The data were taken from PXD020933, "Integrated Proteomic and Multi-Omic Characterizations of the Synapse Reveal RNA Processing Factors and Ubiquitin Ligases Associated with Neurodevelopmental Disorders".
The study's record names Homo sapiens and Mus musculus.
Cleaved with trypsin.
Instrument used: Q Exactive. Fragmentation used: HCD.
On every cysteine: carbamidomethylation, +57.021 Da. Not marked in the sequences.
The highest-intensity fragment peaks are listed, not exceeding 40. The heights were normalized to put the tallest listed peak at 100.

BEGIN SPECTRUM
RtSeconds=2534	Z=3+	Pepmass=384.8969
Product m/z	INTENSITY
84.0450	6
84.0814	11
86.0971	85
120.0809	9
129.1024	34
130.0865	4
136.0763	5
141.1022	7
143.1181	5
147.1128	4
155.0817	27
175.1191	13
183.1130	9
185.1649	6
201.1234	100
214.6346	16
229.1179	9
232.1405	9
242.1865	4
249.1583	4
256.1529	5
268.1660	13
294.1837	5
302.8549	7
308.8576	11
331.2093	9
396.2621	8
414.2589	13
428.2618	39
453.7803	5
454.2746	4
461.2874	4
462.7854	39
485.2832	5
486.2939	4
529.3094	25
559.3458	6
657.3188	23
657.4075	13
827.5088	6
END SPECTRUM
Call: DLPGLKTPVGR
Probability: 0.99
Competing matches: n/a
Modified residues: none
Monoisotopic mass: 1151.6663 Da
Matched intensity: 76%
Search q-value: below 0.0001
Precursor neutral mass: 1151.669 Da
Annotation: 84.0814 = Imm-K-17; 86.0971 = Imm-L/I; 155.0817 = int. PG; 175.1191 = y1; 201.1234 = a2; 214.6346 = y4(2+); 229.1179 = b2; 232.1405 = y2; 242.1865 = int. LK; 256.1529 = y5-18(2+); 268.1660 = int. LPG; 308.8576 = y9(3+); 331.2093 = y3; 396.2621 = int. PGLK; 414.2589 = y8(2+); 428.2618 = y4; 453.7803 = y9-18(2+); 454.2746 = y9-17(2+); 462.7854 = y9(2+); 529.3094 = y5; 657.4075 = y6; 827.5088 = y8